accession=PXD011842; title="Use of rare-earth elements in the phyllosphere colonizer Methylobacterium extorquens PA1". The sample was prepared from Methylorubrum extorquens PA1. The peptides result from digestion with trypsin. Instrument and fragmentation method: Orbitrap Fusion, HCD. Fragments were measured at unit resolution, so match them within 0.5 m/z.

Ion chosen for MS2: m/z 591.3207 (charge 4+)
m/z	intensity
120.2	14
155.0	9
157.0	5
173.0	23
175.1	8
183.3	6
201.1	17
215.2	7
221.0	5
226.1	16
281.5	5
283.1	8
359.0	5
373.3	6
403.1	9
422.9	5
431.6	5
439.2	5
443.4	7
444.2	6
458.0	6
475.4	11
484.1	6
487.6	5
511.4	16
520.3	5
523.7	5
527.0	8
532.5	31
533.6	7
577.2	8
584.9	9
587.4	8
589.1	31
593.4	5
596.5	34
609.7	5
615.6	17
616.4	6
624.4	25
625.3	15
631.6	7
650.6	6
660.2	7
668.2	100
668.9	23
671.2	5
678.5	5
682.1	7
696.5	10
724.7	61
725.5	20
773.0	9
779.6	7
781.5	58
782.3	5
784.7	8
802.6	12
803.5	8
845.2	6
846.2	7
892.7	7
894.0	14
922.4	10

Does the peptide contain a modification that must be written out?
No, none to report.

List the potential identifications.
AEGDFGPQILSALNSLRPHLAR (confidence 99%)

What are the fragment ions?
- 120.2: imm(F)
- 173.0: a2
- 175.1: y1
- 201.1: b2
- 373.3: b4
- 475.4: y8^2
- 520.3: b5
- 532.5: y9^2
- 577.2: b6
- 584.9: b12-H2O^2
- 589.1: y10^2
- 593.4: y5
- 596.5: y16^3
- 624.4: y11^2
- 668.2: y12^2
- 724.7: y13^2
- 802.6: b8
- 803.5: b8 iso1
- 845.2: y15^2
- 894.0: y16^2
- 922.4: y17^2

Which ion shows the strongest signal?
m/z 668.2, ion y12^2, the last 12 residues (SALNSLRPHLAR), charge 2+.